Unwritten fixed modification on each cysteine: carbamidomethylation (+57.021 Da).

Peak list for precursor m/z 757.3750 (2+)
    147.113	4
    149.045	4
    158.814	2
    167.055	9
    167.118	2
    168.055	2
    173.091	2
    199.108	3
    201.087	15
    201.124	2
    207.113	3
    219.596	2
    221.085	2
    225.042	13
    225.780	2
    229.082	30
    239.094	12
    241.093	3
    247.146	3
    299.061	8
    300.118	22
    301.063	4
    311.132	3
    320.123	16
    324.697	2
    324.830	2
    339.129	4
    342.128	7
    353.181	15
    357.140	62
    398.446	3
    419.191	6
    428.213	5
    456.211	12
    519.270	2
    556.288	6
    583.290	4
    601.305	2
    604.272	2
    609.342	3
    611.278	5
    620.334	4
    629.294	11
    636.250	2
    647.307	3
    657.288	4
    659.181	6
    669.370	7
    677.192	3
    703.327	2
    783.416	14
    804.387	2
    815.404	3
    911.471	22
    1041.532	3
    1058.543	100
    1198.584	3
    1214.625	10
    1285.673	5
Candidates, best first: {"(+26.02)-SDAGVFQNLSFFR": 0.85, "none of these": 0.15}
Mods: an acetaldehyde adduct on the N-terminus
Theoretical neutral mass: 1512.7361 Da
Precursor error: -0.4 ppm
Intensity explained: 62%
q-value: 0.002
From protein: Methylcrotonoyl-CoA carboxylase subunit alpha, mitochondrial (mccc-1, O45430)
Residues: 490-502
Organism: Caenorhabditis elegans
Precursor neutral mass: 1512.735 Da
Peak identities: [(556.29, "y4"), (669.37, "y5"), (783.42, "y6"), (911.47, "y7"), (1058.54, "y8"), (1214.63, "y10"), (1285.67, "y11"), (229.08, "b2"), (300.12, "b3"), (357.14, "b4"), (456.21, "b5"), (339.13, "b4-H2O"), (201.09, "a2"), (428.21, "a5"), (201.12, "internal-LS"), (247.15, "internal-VF")]

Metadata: The origin of the sample is Caenorhabditis elegans. RNA pulldown study to find proteins that read 5-methylcytosine (m5C) and its oxidised derivatives (hm5C, hm5Cm, f5C) in C. elegans. Biotinylated RNA baits carrying modified cytosines in single-strand, double-strand and loop contexts were incubated with whole-worm lysates from gravid adults, with beads-only and unmodified-C baits as controls, in biological triplicate. Conditions of this sample: material: whole worm lysate, RNA bait pulldown; time: gravid adult; medium: NGM plates with E. coli HB101. Cleaved with trypsin. Spectrometer: Q Exactive. Note that fragments of known charge are reported as if singly charged.